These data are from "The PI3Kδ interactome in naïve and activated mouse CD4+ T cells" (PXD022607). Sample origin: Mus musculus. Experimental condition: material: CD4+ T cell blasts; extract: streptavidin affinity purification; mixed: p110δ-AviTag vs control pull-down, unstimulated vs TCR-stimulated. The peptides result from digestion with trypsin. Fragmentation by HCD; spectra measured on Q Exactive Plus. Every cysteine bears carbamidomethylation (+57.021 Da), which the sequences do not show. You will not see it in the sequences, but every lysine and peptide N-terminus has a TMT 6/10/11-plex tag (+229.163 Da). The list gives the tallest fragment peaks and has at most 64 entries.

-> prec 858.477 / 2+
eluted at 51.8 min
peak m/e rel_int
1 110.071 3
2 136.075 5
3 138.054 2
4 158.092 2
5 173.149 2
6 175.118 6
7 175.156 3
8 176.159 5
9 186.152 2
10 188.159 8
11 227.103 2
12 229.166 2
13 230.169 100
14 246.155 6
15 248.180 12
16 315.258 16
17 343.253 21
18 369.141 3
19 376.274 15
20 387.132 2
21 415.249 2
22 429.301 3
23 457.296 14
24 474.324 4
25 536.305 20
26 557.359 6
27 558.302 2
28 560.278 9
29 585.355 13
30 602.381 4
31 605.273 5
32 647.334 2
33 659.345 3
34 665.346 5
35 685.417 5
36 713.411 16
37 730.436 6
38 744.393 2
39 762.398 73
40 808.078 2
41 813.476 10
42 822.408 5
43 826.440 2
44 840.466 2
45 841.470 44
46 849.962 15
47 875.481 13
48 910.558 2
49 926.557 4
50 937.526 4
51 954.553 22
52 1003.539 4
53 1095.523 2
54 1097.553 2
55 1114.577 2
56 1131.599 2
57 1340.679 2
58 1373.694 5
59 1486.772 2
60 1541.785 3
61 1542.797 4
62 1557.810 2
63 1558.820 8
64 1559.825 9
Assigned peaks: 227.103 is int(PE); 230.169 is cleaved tag; 315.258 is a1; 343.253 is b1; 376.274 is y1; 387.132 is int(PEC); 429.301 is a2; 457.296 is b2; 536.305 is y2; 557.359 is a3; 585.355 is b3; 647.334 is y3-H2O; 665.346 is y3; 685.417 is a4; 713.411 is b4; 744.393 is y4-H2O; 762.398 is y4; 813.476 is a5; 841.470 is b5; 849.962 is precursor-NH3++; 875.481 is y5; 926.557 is a6; 937.526 is b6-NH3; 954.553 is b6; 1003.539 is y6; 1114.577 is y7-NH3; 1131.599 is y7; 1340.679 is b9; 1373.694 is y9
Proposed sequence: LNQQQLPECK (99%)
Formula: C68[13C]8H128N18[15N]2O22S
Monoisotopic mass: 1714.9442 Da
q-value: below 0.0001
Protein: 28S rRNA (uridine-N(3))-methyltransferase (Spout1, Q3UHX9)
Location: 232-241